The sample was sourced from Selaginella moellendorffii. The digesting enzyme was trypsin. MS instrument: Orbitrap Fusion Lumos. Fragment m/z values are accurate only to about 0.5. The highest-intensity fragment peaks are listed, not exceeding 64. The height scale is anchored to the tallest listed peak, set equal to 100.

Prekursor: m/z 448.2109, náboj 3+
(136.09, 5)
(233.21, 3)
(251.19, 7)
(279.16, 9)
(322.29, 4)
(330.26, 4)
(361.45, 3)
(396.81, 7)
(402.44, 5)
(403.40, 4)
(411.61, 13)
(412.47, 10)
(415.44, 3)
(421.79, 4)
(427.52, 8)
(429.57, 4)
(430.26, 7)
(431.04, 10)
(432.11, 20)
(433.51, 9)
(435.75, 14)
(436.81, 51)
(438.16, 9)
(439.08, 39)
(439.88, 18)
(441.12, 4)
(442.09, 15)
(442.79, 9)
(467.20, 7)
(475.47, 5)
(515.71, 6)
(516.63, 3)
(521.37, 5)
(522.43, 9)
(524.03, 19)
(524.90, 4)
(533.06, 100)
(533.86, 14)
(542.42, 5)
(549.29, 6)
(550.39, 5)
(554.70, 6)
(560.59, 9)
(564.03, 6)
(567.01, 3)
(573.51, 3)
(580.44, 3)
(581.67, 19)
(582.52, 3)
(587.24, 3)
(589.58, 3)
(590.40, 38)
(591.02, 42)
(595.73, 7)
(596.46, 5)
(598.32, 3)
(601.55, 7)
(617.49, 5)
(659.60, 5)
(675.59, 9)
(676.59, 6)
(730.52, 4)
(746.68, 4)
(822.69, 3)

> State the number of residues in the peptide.
A total of 10 residues.

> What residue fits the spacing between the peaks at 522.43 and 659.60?
Gap: 137.17 | Match: histidine (H) | Residue mass: 137.06

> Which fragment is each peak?
322.29: y2 +FR, 522.43: y4 +SL, 659.60: y5 +H, 330.26: y5++, 533.06: y8++ +NQY, 590.40: y9++ +D, 279.16: b2 +YD, 521.37: b4 +NQ, 524.03: y8-H2O++, 251.19: a2, 411.61: b6++ or y6++

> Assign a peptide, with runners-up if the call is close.
YDNQYHSLFR
Posterior probability: 0.99
Also possible: nothing close

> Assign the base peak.
m/z 533.06 corresponds to y8++, i.e. the last 8 residues (NQYHSLFR), charge 2+.

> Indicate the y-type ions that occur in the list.
y2, y4, y5, y8 and y9.